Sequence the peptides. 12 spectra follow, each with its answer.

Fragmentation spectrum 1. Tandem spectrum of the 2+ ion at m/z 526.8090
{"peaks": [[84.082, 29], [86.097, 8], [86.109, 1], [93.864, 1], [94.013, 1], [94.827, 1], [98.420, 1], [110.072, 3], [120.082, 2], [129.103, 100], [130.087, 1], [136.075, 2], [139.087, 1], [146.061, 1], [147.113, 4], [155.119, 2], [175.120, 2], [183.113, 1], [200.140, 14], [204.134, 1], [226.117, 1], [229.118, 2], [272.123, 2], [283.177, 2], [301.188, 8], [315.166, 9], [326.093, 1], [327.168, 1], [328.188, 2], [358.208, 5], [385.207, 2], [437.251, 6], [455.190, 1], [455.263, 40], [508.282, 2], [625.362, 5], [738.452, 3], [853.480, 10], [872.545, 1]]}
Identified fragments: y1 +K at 147.11, y2 +G at 204.13, y3 +P at 301.19, y4 +G at 358.21, y5 +P at 455.26, y7 +VA at 625.36, y8 +L at 738.45, y9 +D at 853.48, b2 +AK at 200.14, b3 +D at 315.17, y1-18 at 129.10, y1-17 at 130.09, y3-18 at 283.18, b2-17 at 183.11, int(APG) at 226.12, int(DLV) at 328.19, imm. K-17 at 84.08, imm. L/I at 86.10
Putative peptide: AKDLVAPGPGK (prob. 99%)
Modifications: none

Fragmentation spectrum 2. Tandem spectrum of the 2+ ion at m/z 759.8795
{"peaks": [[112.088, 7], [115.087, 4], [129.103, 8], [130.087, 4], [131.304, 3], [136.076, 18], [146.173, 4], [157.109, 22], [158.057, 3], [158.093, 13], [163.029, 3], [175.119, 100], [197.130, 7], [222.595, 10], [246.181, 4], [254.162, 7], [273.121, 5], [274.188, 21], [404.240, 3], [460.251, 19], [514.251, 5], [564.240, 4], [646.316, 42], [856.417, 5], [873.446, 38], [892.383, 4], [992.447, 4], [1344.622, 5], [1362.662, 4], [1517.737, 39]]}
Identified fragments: y1 +R at 175.12, y4 +AVD at 460.25, y6 +GE at 646.32, y12 at 1362.66, b2 +RP at 254.16, b7 at 873.45, y1-18 at 157.11, y1-17 at 158.09, y2-17 at 273.12, b7-17 at 856.42, imm. R-17 at 112.09, imm. Y at 136.08
Putative peptide: RPEVYIDGEAVDR (prob. 90%)
Modifications: none

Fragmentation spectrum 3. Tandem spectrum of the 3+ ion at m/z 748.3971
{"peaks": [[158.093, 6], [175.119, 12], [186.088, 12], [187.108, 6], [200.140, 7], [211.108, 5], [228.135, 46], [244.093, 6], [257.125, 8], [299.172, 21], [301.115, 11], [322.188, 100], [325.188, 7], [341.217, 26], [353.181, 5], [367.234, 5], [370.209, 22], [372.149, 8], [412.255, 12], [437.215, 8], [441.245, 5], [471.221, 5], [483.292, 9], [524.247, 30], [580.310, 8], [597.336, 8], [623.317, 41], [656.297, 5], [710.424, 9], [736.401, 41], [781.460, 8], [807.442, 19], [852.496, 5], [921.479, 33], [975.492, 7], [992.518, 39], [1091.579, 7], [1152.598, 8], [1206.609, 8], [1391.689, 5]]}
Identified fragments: y1 +R at 175.12, y2 +F at 322.19, y3 +D at 437.22, y4 +S at 524.25, y5 +V at 623.32, y6 +L at 736.40, y7 +A at 807.44, y8 +N at 921.48, y9 +A at 992.52, y10 +V at 1091.58, y11 +D at 1206.61, y14 +GGA at 1391.69, b2 +IN at 228.14, b3 +L at 341.22, b4 +A at 412.26, b5 +A at 483.29, b7 +GG at 597.34, b8 +L at 710.42, b9 +A at 781.46, b10 +A at 852.50, b14 at 1152.60, y1-17 at 158.09, y9-17 at 975.49, b2-17 at 211.11, b7-17 at 580.31, a2 at 200.14, int(AN) at 186.09, int(VS) at 187.11, int(GAD) at 244.09, int(ANA) at 257.13, int(NLA) at 299.17, int(GGAD) at 301.12, int(NLAA) at 370.21
Putative peptide: INLAAGGLAAGGADVANALVSDFR (prob. 99%)
Modifications: none

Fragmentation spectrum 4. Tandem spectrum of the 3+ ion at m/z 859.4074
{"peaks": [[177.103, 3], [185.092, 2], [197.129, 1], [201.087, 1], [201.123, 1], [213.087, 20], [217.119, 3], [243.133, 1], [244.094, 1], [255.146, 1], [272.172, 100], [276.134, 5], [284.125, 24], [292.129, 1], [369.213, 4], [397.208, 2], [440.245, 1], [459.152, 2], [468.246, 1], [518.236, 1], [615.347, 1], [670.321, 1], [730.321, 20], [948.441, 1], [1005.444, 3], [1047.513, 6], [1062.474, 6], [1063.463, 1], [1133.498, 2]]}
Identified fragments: y2 +PR at 272.17, y4 +MD at 518.24, y6 +PD at 730.32, y8 +FQ at 1005.44, y9 +G at 1062.47, y10 +A at 1133.50, b8 at 948.44, b9 +V at 1047.51, y2-17 at 255.15, b2-18 at 197.13, int(PD-28) at 185.09, int(PD) at 213.09, int(QD) at 244.09, int(FQ) at 276.13, int(PDA) at 284.13, int(YQ) at 292.13, int(PDAI) at 397.21, int(PDMD) at 459.15, int(PDAIA) at 468.25
Putative peptide: LTYQAQQDVPDAIAGFQPDMDPR (prob. 90%)
Modifications: none

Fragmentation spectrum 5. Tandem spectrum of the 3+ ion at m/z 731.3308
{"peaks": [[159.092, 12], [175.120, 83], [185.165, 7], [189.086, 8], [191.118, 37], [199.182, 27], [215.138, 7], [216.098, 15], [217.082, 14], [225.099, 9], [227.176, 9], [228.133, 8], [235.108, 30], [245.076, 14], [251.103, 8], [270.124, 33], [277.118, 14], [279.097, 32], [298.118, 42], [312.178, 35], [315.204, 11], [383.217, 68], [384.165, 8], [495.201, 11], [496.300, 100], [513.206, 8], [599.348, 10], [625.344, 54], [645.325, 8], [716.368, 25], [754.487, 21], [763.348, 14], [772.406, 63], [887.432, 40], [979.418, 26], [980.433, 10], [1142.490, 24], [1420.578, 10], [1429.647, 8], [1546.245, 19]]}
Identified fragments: y1 +R at 175.12, y2 +H at 312.18, y3 +A at 383.22, y4 +I at 496.30, y5 +E at 625.34, y6 +F at 772.41, y7 +D at 887.43, y11 at 1429.65, b2 +(-17.03)-QW at 298.12, b4 +SQ at 513.21, b6 +IH at 763.35, b8 +SE at 979.42, b9 +Y at 1142.49, b11 +YD at 1420.58, b4-18 at 495.20, a2 at 270.12, int(SE-28) at 189.09, int(SQ) at 216.10, int(SE) at 217.08, int(HS) at 225.10, int(YD-28) at 251.10, int(FE) at 277.12, int(YD) at 279.10, imm. W at 159.09
Putative peptide: (-17.03)-QWSQIHSEYYDFEIAHR (prob. 99%)
Modifications: cyclisation to pyroglutamate on the N-terminus

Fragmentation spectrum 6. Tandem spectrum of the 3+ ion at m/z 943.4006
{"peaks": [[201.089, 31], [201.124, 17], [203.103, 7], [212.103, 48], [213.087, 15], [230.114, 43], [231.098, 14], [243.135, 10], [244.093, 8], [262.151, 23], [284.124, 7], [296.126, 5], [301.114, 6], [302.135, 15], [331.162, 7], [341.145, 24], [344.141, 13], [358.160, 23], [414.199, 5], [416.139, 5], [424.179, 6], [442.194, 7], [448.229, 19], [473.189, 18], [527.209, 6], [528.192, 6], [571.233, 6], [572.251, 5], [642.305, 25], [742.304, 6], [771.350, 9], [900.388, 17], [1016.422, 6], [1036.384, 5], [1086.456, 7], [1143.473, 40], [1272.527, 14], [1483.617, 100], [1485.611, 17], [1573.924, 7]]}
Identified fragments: y2 +SR at 262.15, y3 +W at 448.23, y5 +GH at 642.31, y6 +E at 771.35, y7 +E at 900.39, y9 +AD at 1086.46, y10 +G at 1143.47, y10^2 at 572.25, y11 +E at 1272.53, y13 +PN at 1483.62, y13^2 at 742.30, b3 +SAA at 230.11, b3-18 at 212.10, b4-18 at 341.15, b5-18 at 442.19, b6-18 at 571.23, int(ET-28) at 203.10, int(ET-18) at 213.09, int(ET) at 231.10, int(IE) at 243.14, int(EN) at 244.09, int(AET-18) at 284.12, int(NAD) at 301.11, int(AET) at 302.14, int(DIE) at 358.16, int(NADD) at 416.14, int(DDIE) at 473.19
Putative peptide: SAAETENADDIEVPNEGADEEGHWSR (prob. 90%)
Modifications: none

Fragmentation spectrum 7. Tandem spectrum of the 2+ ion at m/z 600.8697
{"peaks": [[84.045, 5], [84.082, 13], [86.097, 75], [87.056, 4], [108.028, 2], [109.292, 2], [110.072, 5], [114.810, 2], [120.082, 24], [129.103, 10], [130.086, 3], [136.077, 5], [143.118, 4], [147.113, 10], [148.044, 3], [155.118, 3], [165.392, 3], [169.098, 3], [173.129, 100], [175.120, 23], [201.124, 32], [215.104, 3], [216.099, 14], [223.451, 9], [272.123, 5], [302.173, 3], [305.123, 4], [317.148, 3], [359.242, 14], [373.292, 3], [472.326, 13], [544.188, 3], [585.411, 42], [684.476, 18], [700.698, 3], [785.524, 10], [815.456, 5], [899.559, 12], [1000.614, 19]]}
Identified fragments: y1 +R at 175.12, y3 +LA at 359.24, y4 +I at 472.33, y5 +L at 585.41, y6 +V at 684.48, y7 +T at 785.52, y8 +N at 899.56, y9 +T at 1000.61, b2 +SL at 201.12, b3 +T at 302.17, a2 at 173.13, int(TN) at 216.10, int(TNT) at 317.15, imm. L/I at 86.10, imm. N at 87.06
Putative peptide: SLTNTVLILAR (prob. 99%)
Modifications: none

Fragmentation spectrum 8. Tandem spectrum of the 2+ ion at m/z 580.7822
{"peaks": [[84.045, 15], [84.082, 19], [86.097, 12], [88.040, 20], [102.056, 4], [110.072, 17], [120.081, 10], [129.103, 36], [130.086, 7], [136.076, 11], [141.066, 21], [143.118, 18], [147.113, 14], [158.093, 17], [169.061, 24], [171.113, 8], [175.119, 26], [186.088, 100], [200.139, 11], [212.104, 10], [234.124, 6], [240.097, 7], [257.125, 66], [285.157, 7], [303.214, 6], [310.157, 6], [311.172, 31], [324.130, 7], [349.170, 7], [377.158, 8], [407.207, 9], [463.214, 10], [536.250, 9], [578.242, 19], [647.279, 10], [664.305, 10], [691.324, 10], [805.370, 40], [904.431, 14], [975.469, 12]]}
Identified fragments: y1 +K at 147.11, y3 +SD at 349.17, y4 +N at 463.21, y5 +D at 578.24, y6 +I at 691.32, y7 +N at 805.37, y8 +V at 904.43, y9 +A at 975.47, b2 +AN at 186.09, b3 +A at 257.13, y1-18 at 129.10, y1-17 at 130.09, y10-18^2 at 536.25, b2-17 at 169.06, b3-17 at 240.10, a2 at 158.09, int(AV-28) at 143.12, int(AV) at 171.11, int(NAV) at 285.16, imm. K-17 at 84.08, imm. L/I at 86.10, imm. D at 88.04
Putative peptide: ANAVNIDNSDK (prob. 99%)
Modifications: none

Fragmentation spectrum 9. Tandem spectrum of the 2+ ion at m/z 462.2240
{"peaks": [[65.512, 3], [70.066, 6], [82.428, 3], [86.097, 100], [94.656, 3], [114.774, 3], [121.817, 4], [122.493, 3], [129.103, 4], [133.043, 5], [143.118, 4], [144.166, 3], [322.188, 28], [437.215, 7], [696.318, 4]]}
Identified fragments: y2 +FR at 322.19, y3 +D at 437.22, y5 +C(+57.02)V at 696.32, imm. L/I at 86.10, imm. C(cam) at 133.04
Putative peptide: GGIC(+57.02)VDFR (prob. 90%)
Modifications: carbamidomethylation on C4

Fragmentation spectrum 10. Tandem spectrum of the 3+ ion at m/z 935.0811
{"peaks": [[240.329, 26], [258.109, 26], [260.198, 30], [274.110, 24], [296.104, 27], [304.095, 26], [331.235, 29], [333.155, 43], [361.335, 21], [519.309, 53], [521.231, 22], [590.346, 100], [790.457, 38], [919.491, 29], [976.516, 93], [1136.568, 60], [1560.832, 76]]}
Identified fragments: y2 +LK at 260.20, y3 +A at 331.24, y5 +ST at 519.31, y6 +A at 590.35, y8 +SI at 790.46, y9 +E at 919.49, y10 +G at 976.52, y11 +C(+57.02) at 1136.57, b3 +GFQ at 333.16
Putative peptide: GFQYAGTQYAQEC(+57.02)YC(+57.02)GESIASTALK (prob. 90%)
Modifications: carbamidomethylation on C13 and carbamidomethylation on C15

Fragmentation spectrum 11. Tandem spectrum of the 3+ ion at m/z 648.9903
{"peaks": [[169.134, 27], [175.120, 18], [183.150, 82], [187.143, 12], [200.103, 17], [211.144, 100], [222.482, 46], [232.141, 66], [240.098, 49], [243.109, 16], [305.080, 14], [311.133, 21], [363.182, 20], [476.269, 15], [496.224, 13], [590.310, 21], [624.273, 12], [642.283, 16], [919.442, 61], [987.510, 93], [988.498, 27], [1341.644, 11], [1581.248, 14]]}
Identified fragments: y1 +R at 175.12, y2 +G at 232.14, y3 +M at 363.18, y4 +L at 476.27, y5 +N at 590.31, y8 +SNQ at 919.44, b6 at 642.28, b2-18 at 240.10, b3-18 at 311.13, b6-18 at 624.27
Putative peptide: EQAQNAVATLSNQNLMGR (prob. 90%)
Modifications: none

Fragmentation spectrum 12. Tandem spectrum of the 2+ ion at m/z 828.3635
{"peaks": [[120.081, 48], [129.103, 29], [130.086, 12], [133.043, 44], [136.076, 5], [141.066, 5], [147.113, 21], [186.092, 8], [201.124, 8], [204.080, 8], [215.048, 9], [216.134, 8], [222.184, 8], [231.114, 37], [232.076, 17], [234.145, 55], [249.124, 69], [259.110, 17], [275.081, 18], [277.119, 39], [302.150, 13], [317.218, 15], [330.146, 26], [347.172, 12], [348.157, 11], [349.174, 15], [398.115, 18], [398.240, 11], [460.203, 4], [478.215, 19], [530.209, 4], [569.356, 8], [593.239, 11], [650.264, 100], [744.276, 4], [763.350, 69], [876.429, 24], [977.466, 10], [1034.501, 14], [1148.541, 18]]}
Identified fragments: y1 +K at 147.11, y2 +S at 234.15, y3 +D at 349.17, y4 +E at 478.22, y5 +D at 593.24, y6 +G at 650.26, y7 +I at 763.35, y8 +I at 876.43, y9 +T at 977.47, y10 +G at 1034.50, y11 +N at 1148.54, b2 +EF at 277.12, b3 +A at 348.16, y1-18 at 129.10, y1-17 at 130.09, y2-18 at 216.13, y4-18 at 460.20, b2-18 at 259.11, b3-18 at 330.15, a2 at 249.12, int(AC(+57.02)-28) at 204.08, int(AC(+57.02)) at 232.08, int(C(+57.02)N) at 275.08, imm. F at 120.08, imm. C(cam) at 133.04
Putative peptide: EFAC(+57.02)NGTIIGDEDSK (prob. 99%)
Modifications: carbamidomethylation on C4

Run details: Sample from Sordaria macrospora. Protease used: trypsin. These spectra were measured on Q Exactive HF. Fragment m/z values are singly charged equivalents where a charge could be assigned, and as recorded otherwise.